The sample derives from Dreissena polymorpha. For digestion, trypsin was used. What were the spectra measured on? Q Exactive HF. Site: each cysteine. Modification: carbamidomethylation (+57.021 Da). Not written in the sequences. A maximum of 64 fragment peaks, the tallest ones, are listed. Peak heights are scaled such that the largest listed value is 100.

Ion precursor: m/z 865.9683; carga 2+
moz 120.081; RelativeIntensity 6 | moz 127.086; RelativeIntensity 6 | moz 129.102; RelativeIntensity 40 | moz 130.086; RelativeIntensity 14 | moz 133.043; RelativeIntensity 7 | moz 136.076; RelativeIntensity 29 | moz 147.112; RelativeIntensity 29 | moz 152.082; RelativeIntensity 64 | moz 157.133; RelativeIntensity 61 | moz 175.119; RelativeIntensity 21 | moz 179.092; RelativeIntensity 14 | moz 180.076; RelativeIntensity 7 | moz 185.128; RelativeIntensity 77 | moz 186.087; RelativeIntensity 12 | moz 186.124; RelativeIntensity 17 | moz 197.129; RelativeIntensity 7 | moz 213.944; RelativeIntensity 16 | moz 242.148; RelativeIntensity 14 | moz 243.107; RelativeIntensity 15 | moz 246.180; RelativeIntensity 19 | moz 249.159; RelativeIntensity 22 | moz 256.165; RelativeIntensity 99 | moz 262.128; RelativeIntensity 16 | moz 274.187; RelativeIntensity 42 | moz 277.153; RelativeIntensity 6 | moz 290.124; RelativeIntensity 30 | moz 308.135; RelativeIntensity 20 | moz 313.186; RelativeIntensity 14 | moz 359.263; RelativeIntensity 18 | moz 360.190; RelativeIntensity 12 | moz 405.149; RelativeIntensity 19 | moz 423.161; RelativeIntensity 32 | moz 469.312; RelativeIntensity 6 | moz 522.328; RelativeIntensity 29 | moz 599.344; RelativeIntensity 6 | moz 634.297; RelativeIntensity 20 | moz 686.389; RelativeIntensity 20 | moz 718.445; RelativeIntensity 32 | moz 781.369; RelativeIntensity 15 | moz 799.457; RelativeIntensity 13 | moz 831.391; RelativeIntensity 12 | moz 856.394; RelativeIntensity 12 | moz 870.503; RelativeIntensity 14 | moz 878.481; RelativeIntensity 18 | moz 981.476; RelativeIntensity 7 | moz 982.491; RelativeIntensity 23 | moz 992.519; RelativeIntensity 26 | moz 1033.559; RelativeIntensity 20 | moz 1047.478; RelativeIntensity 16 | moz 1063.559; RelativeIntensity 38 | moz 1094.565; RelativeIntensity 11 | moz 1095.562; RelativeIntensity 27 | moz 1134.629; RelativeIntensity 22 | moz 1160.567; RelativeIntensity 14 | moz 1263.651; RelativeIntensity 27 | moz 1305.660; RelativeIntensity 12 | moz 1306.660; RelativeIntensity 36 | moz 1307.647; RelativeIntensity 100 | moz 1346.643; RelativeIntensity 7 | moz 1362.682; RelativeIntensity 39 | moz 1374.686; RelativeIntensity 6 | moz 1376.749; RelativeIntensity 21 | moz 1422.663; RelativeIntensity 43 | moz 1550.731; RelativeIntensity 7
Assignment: AIAIGNQANCPVYIVK - 99%
Intensity explained: 41%
Bonds covered: 12 of 15
Protein's organism: Dreissena polymorpha
Measured neutral mass: 1729.922 Da
Fragment annotation: 129.102 y1-H2O, 130.086 y1-NH3, 133.043 immonium C(cam), 136.076 immonium Y, 147.112 y1, 157.133 a2, 185.128 b2, 242.148 int(AIG), 246.180 y2, 256.165 b3, 359.263 y3, 360.190 int(PVY), 522.328 y4, 718.445 y6, 878.481 y7, 992.519 y8, 1063.559 y9, 1305.660 y11, 1362.682 y12
Probably co-isolated: LGGKLETYAISPIDVR/2 at m/z 866.48, with 175.119 y1, 274.187 y2, 469.312 b5, 870.503 y8, 1033.559 y9, 1263.651 y11